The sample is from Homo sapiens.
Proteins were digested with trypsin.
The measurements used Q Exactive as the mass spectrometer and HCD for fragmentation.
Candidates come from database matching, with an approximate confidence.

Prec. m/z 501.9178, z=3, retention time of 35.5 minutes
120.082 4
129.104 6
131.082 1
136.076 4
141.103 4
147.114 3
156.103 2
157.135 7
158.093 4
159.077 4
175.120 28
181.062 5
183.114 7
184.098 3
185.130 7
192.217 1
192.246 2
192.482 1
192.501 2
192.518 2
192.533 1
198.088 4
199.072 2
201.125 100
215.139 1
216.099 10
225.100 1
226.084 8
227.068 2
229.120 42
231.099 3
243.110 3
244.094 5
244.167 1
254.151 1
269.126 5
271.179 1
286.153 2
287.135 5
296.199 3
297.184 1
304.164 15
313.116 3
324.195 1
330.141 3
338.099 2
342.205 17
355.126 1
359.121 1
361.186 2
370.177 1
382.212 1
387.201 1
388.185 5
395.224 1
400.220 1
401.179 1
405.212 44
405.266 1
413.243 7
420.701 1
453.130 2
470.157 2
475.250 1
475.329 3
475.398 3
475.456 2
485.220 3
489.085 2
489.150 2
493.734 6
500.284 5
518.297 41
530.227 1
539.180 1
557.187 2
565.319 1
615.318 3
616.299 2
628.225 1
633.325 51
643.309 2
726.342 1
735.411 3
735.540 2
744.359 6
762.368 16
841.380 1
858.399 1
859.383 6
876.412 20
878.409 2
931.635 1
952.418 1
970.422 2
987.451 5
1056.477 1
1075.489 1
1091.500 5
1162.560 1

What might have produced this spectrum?
DLLASQNEDLTER
Assignment confidence: near certain

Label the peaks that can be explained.
131.082 internal-AS-28, 157.135 internal-LA-28, 158.093 y1-17, 159.077 internal-AS, 175.120 y1, 185.130 internal-LA, 198.088 internal-SQ-18, 201.125 a2, 215.139 internal-LT, 216.099 internal-SQ, 226.084 internal-NE-18, 229.120 b2, 231.099 internal-TE, 243.110 internal-QN, 244.094 internal-NE, 286.153 y2-18, 287.135 y2-17, 304.164 y2, 324.195 b3-18, 330.141 internal-SQN, 342.205 b3, 359.121 internal-NED, 387.201 y3-18, 388.185 y3-17, 400.220 internal-LASQ, 401.179 internal-ASQN, 405.212 y3, 413.243 b4, 493.734 y8-18^2, 500.284 y4-18, 518.297 y4, 615.318 y5-18, 616.299 y5-17, 633.325 y5, 744.359 y6-18, 762.368 y6, 858.399 y7-18, 859.383 y7-17, 876.412 y7, 987.451 y8-17, 1091.500 y9

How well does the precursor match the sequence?
Compared with the calculated m/z (501.9144), the error amounts to +6.8 ppm.

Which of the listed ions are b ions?
b2, b3 and b4.

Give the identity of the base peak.
Assignment for m/z 201.125: a2, i.e. the first 2 residues (DL), charge 1+, minus CO.